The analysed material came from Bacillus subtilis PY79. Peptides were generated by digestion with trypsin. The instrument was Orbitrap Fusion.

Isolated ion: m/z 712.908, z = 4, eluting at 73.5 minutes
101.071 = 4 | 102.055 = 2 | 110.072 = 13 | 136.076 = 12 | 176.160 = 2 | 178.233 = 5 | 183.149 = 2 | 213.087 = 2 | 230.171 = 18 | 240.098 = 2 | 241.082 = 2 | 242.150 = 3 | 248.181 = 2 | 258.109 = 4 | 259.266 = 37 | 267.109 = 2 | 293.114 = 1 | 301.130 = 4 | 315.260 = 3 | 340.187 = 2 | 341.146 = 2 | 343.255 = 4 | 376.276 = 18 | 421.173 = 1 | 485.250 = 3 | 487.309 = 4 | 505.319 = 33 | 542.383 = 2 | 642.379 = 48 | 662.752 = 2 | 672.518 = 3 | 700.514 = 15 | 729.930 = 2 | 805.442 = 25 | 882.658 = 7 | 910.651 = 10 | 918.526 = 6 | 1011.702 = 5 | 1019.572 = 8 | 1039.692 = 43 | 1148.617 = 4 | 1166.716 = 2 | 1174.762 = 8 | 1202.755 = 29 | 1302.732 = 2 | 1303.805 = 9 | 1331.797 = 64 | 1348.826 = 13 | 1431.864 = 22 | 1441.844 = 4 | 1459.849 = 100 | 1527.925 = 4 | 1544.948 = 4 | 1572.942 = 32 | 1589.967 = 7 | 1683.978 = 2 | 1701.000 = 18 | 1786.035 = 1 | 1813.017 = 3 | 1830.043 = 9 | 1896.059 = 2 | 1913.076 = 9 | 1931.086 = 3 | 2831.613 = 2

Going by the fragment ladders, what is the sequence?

With m/z 712.908 and charge 4+, the precursor has a neutral mass of 2847.603 Da.

y ions in order from the C-terminus, measured from water plus a proton (19.018):
y1 376.276: +357.258 = K(+229.16)
y2 505.319: +129.043 = E
y3 642.379: +137.060 = H
y4 805.442: +163.063 = Y
y5 918.526: +113.084 = L/I
y6 1019.572: +101.046 = T
y7 1148.617: +129.045 = E
Spacing between the final y ion and MH+: 1699.99 = unidentified residues

b ladder, read from the N-terminal end, beginning with a proton (1.007):
b1 343.255: +342.248 = L/I with the terminal +229.16
b2 700.514: +357.259 = K(+229.16)
b4 910.651: +210.137 = a gap (could be L/I + P, in either order)
b5 1039.692: +129.041 = E
b6 1202.755: +163.063 = Y
b7 1331.797: +129.042 = E
b8 1459.849: +128.052 = Q
b9 1572.942: +113.093 = L/I
b10 1701.000: +128.058 = Q
b11 1830.043: +129.043 = E
b12 1931.086: +101.043 = T

Reading, N- to C-terminus: [TMT6plex]-LK[TMT6plex][210.137 Da]EYEQLQETLYHEK[TMT6plex] (unresolved stretches are given as masses). L stands for leucine or isoleucine, which have the same mass.

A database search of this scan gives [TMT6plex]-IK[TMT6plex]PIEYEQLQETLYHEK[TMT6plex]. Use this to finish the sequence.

The gap of 210.137 is PI, calculated 210.137.
Total: 2847.599 Da calculated, 2847.603 Da from the precursor.

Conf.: 0.99
Annotated peaks:
m/z 101.071: immonium Q
m/z 102.055: immonium E
m/z 110.072: immonium H
m/z 136.076: immonium Y
m/z 230.171: tag ion
m/z 240.098: int. EQ-18
m/z 242.150: int. QL
m/z 258.109: int. EQ
m/z 267.109: int. HE
m/z 293.114: int. EY
m/z 301.130: int. YH
m/z 315.260: a1
m/z 340.187: int. PIE
m/z 343.255: b1
m/z 376.276: y1
m/z 421.173: int. YEQ
m/z 487.309: y2-18
m/z 505.319: y2
m/z 642.379: y3
m/z 672.518: a2
m/z 700.514: b2
m/z 805.442: y4
m/z 882.658: a4
m/z 910.651: b4
m/z 918.526: y5
m/z 1011.702: a5
m/z 1019.572: y6
m/z 1039.692: b5
m/z 1148.617: y7
m/z 1174.762: a6
m/z 1202.755: b6
m/z 1303.805: a7
m/z 1331.797: b7
m/z 1431.864: a8
m/z 1441.844: b8-18
m/z 1459.849: b8
m/z 1544.948: a9
m/z 1572.942: b9
m/z 1683.978: b10-17
m/z 1701.000: b10
m/z 1813.017: b11-17
m/z 1830.043: b11
m/z 1913.076: b12-18
m/z 1931.086: b12